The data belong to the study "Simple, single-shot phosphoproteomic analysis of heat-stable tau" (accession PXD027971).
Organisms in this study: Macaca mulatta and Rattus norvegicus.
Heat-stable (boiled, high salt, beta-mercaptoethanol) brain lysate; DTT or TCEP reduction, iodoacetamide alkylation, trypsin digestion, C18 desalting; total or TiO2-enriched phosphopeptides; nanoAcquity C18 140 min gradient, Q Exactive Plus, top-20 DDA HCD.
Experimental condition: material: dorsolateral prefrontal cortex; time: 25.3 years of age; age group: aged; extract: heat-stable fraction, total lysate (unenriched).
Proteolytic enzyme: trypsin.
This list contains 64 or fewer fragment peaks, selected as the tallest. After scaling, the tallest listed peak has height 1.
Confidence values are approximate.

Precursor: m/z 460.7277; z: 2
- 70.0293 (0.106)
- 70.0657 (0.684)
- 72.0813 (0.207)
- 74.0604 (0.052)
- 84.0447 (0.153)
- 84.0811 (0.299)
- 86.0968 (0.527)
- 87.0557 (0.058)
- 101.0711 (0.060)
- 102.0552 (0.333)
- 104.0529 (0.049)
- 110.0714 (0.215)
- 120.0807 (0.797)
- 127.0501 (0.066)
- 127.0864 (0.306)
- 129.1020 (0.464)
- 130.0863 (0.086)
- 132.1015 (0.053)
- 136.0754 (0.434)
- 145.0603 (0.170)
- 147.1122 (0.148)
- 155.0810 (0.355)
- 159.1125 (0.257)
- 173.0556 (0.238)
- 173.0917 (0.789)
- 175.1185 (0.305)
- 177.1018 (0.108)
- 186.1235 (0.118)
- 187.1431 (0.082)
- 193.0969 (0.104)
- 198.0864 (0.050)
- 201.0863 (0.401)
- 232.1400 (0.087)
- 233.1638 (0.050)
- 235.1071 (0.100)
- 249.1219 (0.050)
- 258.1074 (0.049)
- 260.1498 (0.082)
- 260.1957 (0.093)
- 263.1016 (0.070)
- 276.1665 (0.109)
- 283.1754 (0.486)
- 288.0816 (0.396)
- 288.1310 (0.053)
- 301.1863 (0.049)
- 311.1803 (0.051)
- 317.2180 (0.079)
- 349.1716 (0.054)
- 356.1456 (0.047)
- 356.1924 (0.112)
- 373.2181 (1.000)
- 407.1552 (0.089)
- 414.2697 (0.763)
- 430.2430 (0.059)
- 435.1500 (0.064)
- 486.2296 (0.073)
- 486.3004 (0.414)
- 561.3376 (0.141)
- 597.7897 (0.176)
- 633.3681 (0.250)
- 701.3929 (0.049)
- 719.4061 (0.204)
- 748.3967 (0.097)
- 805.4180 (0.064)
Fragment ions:
y(1): 175.1185
y(2): 276.1665
y(3): 373.2181
y(4): 486.3004
y(5): 633.3681
y(6): 748.3967
y(7): 805.4180
b(2): 173.0556
b(3): 288.0816
b(4): 435.1500
y(3)-NH3: 356.1924
a(2): 145.0603
a(4): 407.1552
immonium P: 70.0657
immonium T: 74.0604
immonium L/I: 86.0968
immonium F: 120.0807
Call: N[Deamidated]GDFLPTR, firm
Mods: deamidation on N1; Monoisotopic mass: 919.4399 Da; Precursor error: +1.0 ppm; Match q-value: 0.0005; Residues whose order the peaks leave open: none